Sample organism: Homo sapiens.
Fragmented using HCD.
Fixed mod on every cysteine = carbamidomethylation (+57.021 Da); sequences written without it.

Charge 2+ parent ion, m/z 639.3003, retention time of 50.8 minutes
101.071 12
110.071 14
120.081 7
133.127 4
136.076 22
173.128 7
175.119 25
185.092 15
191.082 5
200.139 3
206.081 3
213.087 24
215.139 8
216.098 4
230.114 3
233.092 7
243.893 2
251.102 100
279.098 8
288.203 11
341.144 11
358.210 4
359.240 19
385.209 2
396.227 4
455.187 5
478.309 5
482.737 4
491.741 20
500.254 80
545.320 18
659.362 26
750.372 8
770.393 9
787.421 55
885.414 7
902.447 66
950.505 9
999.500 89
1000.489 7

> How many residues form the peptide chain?
Length: 10 residues.

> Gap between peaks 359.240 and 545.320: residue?
Spacing 186.080 -> tryptophan (W), residue mass 186.079.

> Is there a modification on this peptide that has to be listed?
No.

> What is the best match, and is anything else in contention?
DYPDQNWAIR
Confidence in the match: 0.99

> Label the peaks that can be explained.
{"imm. Q": 101.071, "imm. Y": 136.076, "y1": 175.119, "internal PD-28": 185.092, "internal PD": 213.087, "a2": 251.102, "b2": 279.098, "y2": 288.203, "internal PDQ": 341.144, "y3": 359.240, "internal PDQN": 455.187, "y8-17^2": 491.741, "y8^2": 500.254, "y4": 545.320, "y5": 659.362, "y6-17": 770.393, "y6": 787.421, "y7-17": 885.414, "y7": 902.447, "y8": 999.500}

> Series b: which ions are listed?
b2.

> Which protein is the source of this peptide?
Insulin-like growth factor 2 mRNA-binding protein 2 (IGF2BP2, Q9Y6M1), residues 44 to 53.

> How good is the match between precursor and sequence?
+1.9 ppm, based on a calculated m/z of 639.2991.